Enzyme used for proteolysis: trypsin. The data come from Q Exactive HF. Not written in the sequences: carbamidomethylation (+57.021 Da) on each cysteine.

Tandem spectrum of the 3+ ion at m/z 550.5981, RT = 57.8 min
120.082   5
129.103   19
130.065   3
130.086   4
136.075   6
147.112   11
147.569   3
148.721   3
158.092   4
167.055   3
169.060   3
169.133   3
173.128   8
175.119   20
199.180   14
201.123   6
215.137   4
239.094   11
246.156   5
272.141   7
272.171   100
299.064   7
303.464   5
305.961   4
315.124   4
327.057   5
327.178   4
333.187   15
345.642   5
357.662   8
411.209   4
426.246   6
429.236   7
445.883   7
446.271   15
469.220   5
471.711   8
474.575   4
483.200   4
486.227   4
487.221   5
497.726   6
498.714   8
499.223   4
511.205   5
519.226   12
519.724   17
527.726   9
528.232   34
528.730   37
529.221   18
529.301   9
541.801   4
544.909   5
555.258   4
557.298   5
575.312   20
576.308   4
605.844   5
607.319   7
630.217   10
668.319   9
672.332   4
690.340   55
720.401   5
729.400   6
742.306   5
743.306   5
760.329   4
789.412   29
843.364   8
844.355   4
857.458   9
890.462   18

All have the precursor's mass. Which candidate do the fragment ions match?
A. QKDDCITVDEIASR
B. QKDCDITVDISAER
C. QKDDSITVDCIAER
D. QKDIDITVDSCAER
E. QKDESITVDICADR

Answer: A
Matched b and y ions per candidate: 9 for A, 6 for B, 2 for C, 1 for D and 1 for E.

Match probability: 99%
Assignments:
- 175.119: y1
- 333.187: y3
- 446.271: y4
- 575.312: y5
- 690.340: y6
- 789.412: y7
- 890.462: y8
- 487.221: b4
- 760.329: b6
- 158.092: y1-17
- 557.298: y5-18
- 672.332: y6-18
- 630.217: b5-17
- 315.124: b5-18(2+)
- 742.306: b6-18
- 743.306: b6-17
- 843.364: b7-18
- 844.355: b7-17
- 429.236: int ITVD